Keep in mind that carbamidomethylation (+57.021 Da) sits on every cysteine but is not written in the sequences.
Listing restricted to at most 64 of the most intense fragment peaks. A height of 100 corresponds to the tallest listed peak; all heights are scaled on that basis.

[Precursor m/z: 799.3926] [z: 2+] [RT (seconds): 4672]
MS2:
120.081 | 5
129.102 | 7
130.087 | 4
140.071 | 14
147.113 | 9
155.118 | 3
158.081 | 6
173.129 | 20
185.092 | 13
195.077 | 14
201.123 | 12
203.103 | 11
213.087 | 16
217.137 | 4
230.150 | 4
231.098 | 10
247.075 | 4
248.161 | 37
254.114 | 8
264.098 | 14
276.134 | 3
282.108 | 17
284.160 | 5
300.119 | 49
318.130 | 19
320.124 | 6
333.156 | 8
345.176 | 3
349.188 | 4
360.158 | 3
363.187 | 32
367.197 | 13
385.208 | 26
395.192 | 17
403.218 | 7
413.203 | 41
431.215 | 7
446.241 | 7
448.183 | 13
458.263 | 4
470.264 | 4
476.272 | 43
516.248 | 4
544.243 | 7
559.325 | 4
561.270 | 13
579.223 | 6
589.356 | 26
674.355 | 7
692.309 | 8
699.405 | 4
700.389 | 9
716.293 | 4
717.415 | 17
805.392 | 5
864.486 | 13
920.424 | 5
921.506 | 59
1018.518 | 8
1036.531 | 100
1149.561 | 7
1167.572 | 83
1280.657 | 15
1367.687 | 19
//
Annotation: y(1) +K at 147.113 | y(2) +T at 248.161 | y(3) +D at 363.187 | y(4) +L at 476.272 | y(5) +I at 589.356 | y(6) +Q at 717.415 | y(7) +F at 864.486 | y(8) +G at 921.506 | y(9) +D at 1036.531 | y(10) +M at 1167.572 | y(11) +L at 1280.657 | y(12) +S at 1367.687 | b(2) +ET at 231.098 | b(3) +S at 318.130 | b(4) +L at 431.215 | y(1)-H2O at 129.102 | y(1)-NH3 at 130.087 | y(2)-H2O at 230.150 | y(3)-H2O at 345.176 | y(4)-H2O at 458.263 | y(6)-H2O at 699.405 | y(6)-NH3 at 700.389 | y(9)-H2O at 1018.518 | y(10)-H2O at 1149.561 | b(2)-H2O at 213.087 | b(3)-H2O at 300.119 | b(4)-H2O at 413.203 | b(5)-H2O at 544.243 | b(7)-H2O at 716.293 | a(2) at 203.103 | a(4) at 403.218 | SL-CO internal at 173.129 | SL internal at 201.123 | MD internal at 247.075 | FQ internal at 276.134 | DGF internal at 320.124 | GFQ internal at 333.156 | LMD internal at 360.158 | GFQI internal at 446.241 | DGFQ internal at 448.183 | QILD internal at 470.264 | immonium F at 120.081
Ranking:
1. ETSLMDGFQILDTK - 99%
Mods: none
Chemical formula: C69H112N16O25S
Calculated monoisotopic mass: 1596.7705 Da
Matched intensity: 78%
Bonds covered: 12 of 13
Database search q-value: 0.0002
Protein: Alpha-glucosidase (susB, D8DXY7)
Species: Segatella baroniae
Residues the ladder does not order: E1-T2

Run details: The sample was obtained from Segatella baroniae B14. The sample: strain: B14; material: cells; medium: M2-B. Digestion of the proteins employed trypsin. Instrument: Q Exactive HF; fragmentation: HCD.